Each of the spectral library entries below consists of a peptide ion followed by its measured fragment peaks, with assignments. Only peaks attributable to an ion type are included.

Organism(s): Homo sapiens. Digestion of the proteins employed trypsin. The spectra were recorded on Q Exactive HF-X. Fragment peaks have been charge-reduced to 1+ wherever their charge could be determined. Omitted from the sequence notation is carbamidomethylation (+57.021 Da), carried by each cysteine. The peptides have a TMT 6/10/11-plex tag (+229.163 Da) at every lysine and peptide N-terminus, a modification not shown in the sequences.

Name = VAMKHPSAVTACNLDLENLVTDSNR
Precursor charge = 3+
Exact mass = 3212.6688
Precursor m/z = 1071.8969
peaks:
- 175.119 : 11 = y1
- 230.171 : 51 = intact tag
- 301.244 : 12 = a1
- 329.239 : 18 = b1
- 376.195 : 54 = y3
- 400.277 : 9 = b2
- 531.318 : 7 = b3
- 592.270 : 16 = y5
- 691.339 : 12 = y6
- 804.423 : 8 = y7
- 860.581 : 9 = a4
- 888.576 : 31 = b4
- 918.467 : 18 = y8
- 997.639 : 47 = a5
- 1025.636 : 100 = b5
- 1047.510 : 17 = y9
- 1160.593 : 32 = y10
- 1181.727 : 9 = a7
- 1191.711 : 21 = b7-H2O
- 1209.721 : 27 = b7
- 1252.765 : 30 = a8
- 1262.748 : 8 = b8-H2O
- 1275.620 : 23 = y11
- 1280.756 : 56 = b8
- 1351.832 : 24 = a9
- 1379.827 : 53 = b9
- 1388.698 : 9 = y12
- 1462.866 : 36 = b10-H2O
- 1480.874 : 20 = b10
- 1502.743 : 7 = y13
- 1533.902 : 11 = b11-H2O
- 1551.913 : 17 = b11
- 1662.773 : 9 = y14
- 1711.947 : 7 = b12
- 1733.811 : 7 = y15
- 1825.986 : 31 = b13
- 2037.075 : 6 = b15-NH3
- 2054.097 : 36 = b15
- 2189.044 : 8 = y20
Probability correct: 0.99